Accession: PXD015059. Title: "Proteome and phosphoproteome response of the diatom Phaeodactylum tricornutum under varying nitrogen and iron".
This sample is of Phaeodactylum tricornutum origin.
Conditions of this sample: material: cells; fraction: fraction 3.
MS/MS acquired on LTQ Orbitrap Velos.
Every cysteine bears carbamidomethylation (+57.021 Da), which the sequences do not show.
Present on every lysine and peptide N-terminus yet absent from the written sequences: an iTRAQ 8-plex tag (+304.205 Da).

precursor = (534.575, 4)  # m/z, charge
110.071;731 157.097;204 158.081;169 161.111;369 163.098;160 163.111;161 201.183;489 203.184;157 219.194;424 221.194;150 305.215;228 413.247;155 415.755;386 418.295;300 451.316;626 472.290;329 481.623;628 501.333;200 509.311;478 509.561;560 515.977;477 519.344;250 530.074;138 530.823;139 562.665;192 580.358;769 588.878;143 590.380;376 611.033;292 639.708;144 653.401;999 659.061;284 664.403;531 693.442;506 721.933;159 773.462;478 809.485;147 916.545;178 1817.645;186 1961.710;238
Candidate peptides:
1) LTAPGKEHLEK (almost certain, 99%)
PTMs: only the fixed ones
Backbone bonds with an ion: 8 of 10
Observed mass: 2134.271 Da
Stretches of unproven order: P4-K6
Interpreted peaks:
  653.401 b7++
  580.358 y2
  110.071 imm H
  481.623 b8+++
  451.316 y1
  693.442 y3
  773.462 y8++
  515.977 y8+++
  415.755 y4++
  590.380 b3
  418.295 b1
  519.344 b2
  305.215 cleaved tag
  501.333 b2-H2O
  721.933 b8++
  588.878 b6++
  530.074 p-H2O++++